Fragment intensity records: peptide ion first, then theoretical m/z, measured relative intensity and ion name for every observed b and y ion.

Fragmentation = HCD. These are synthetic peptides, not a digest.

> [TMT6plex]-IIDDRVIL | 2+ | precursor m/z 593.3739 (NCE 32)
132.102	3	y1
245.186	9	y2
343.254	26	b1
421.750	29	b5(2+)
422.250	13	y7(2+)
456.338	11	b2
471.285	25	b6(2+)
500.355	29	y4
527.827	34	b7(2+)
571.365	100	b3
615.382	97	y5
686.392	23	b4
730.409	6	y6
843.493	18	y7

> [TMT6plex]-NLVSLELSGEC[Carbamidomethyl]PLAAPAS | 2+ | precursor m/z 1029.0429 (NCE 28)
177.087	3	y2
274.140	100	y3
344.213	1	b1
345.177	31	y4
416.214	2	y5
457.297	4	b2
556.366	18	b3
626.351	8	y7
643.398	6	b4
756.482	12	b5
885.524	23	b6
998.608	30	b7
1085.640	16	b8
1142.662	5	b9
1271.704	33	b10
1414.688	1	y14
1431.735	42	b11
1641.872	6	b13
1712.909	14	b14
1783.946	19	b15

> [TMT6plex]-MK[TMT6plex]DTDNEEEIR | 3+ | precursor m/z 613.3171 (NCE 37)
175.119	58	y1
288.203	98	y2
359.738	9	b2(2+)
361.211	7	b1
417.246	100	y3
467.775	5	b4(2+)
525.289	71	b5(2+)
546.288	15	y4
582.310	24	b6(2+)
646.831	50	b7(2+)
675.331	6	y5
711.353	68	b8(2+)
739.370	11	y10(2+)
775.874	99	b9(2+)
789.374	44	y6
832.416	28	b10(2+)
904.401	7	y7
1005.448	38	y8
1049.570	2	b5
1120.475	8	y9

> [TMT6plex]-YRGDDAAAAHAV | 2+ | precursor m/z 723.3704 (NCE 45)
326.182	23	y3
393.234	8	b1
454.227	28	b6(2+)
489.746	71	b7(2+)
525.264	63	b8(2+)
549.335	7	b2
560.783	22	b9(2+)
721.383	35	b4
836.410	100	b5
907.447	12	b6
978.484	37	b7
1049.521	48	b8
1120.558	35	b9

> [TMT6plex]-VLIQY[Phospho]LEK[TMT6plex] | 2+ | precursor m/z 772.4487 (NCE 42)
329.239	100	b1
376.276	45	y1
442.323	74	b2
505.318	18	y2
555.407	26	b3
618.402	12	y3
683.465	18	b4
861.432	5	y4
926.495	5	b5
989.491	1	y5
1039.579	1	b6
1102.575	3	y6
1215.659	2	y7

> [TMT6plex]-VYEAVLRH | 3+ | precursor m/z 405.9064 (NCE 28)
156.077	47	y1
213.135	6	y3(2+)
262.669	16	y4(2+)
298.187	10	y5(2+)
312.178	13	y2
329.239	34	b1
425.262	88	y3
492.302	68	b2
524.330	51	y4
530.821	16	b7(2+)
595.367	40	y5
621.345	100	b3
692.382	73	b4
724.410	6	y6
791.450	9	b5
904.534	2	b6

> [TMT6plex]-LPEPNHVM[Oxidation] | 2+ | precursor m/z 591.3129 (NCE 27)
166.053	3	y1
265.122	19	y2
343.254	28	b1
402.181	11	y3
459.256	100	b6(2+)
508.790	83	b7(2+)
569.350	23	b3
613.276	15	y5
780.445	26	b5
839.372	20	y7
917.504	14	b6

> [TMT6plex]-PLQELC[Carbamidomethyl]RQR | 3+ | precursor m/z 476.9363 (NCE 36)
175.119	70	y1
230.143	5	y3(2+)
303.178	24	y2
310.158	5	y4(2+)
327.223	7	b1
366.700	69	y5(2+)
431.222	4	y6(2+)
440.307	100	b2
459.279	4	y3
495.251	11	y7(2+)
551.793	11	y8(2+)
563.816	23	b7(2+)
568.366	64	b3
619.309	8	y4
627.845	39	b8(2+)
697.408	81	b4
732.393	5	y5
810.492	11	b5
861.436	4	y6
970.523	4	b6
989.495	3	y7
1102.579	3	y8

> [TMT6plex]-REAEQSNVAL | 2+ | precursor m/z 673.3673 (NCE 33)
132.102	5	y1
203.139	9	y2
302.207	1	y3
386.271	2	b1
422.230	4	b5(2+)
465.746	7	b6(2+)
522.767	100	b7(2+)
572.301	59	b8(2+)
607.820	45	b9(2+)
715.394	3	b4
843.452	2	b5
930.484	2	b6
1044.527	10	b7
1143.596	2	b8

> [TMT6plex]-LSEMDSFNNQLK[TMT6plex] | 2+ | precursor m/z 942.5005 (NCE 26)
343.254	41	b1
376.276	62	y1
430.286	14	b2
489.360	23	y2
559.329	30	b3
617.418	12	y3
690.369	15	b4
731.461	14	y4
771.377	1	y11(2+)
805.396	100	b5
845.504	17	y5
892.428	14	b6
992.573	12	y6
1039.497	12	b7
1079.605	79	y7
1153.540	10	b8
1194.632	15	y8
1267.583	8	b9
1325.672	18	y9
1395.641	15	b10
1508.725	20	b11
1541.747	26	y11

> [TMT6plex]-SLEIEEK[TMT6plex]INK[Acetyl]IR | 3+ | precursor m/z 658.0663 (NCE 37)
175.119	100	y1
288.203	11	y2
317.202	34	b1
430.286	21	b2
458.309	10	y3
521.850	41	y6(2+)
559.329	64	b3
572.352	25	y4
586.372	48	y7(2+)
644.382	67	b7(2+)
650.893	15	y8(2+)
672.413	27	b4
685.436	20	y5
700.924	37	b8(2+)
707.435	41	y9(2+)
757.945	41	b9(2+)
771.956	18	y10(2+)
801.456	25	b5
828.498	24	y11(2+)
842.998	38	b10(2+)
899.540	43	b11(2+)
930.498	11	b6
1042.693	3	y6
1171.736	3	y7
1300.779	5	y8
1413.863	3	y9

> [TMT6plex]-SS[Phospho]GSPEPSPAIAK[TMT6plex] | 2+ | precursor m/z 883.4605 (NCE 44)
317.202	52	b1
376.276	90	y1
447.313	100	y2
484.201	5	b2
560.397	38	y3
628.254	6	b4
631.434	10	y4
728.487	55	y5
815.519	8	y6
854.349	3	b6
912.572	26	y7
1138.667	6	y9

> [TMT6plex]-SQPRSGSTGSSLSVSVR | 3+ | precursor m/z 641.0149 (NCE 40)
175.119	100	y1
274.187	5	y2
317.202	12	b1
349.711	14	b4(2+)
361.219	10	y3
445.261	38	b2
460.288	7	y4
465.254	3	b7(2+)
542.314	2	b3
544.288	7	b9(2+)
547.320	25	y5
587.804	14	b10(2+)
631.320	42	b11(2+)
660.404	12	y6
687.862	26	b12(2+)
731.378	48	b13(2+)
738.892	9	y15(2+)
747.436	16	y7
780.913	7	b14(2+)
802.921	4	y16(2+)
824.429	15	b15(2+)
834.468	13	y8
842.468	3	b6
891.489	23	y9
992.537	10	y10
1079.569	6	y11
1136.591	9	y12
1223.623	18	y13
1261.633	6	b11
1461.750	4	b13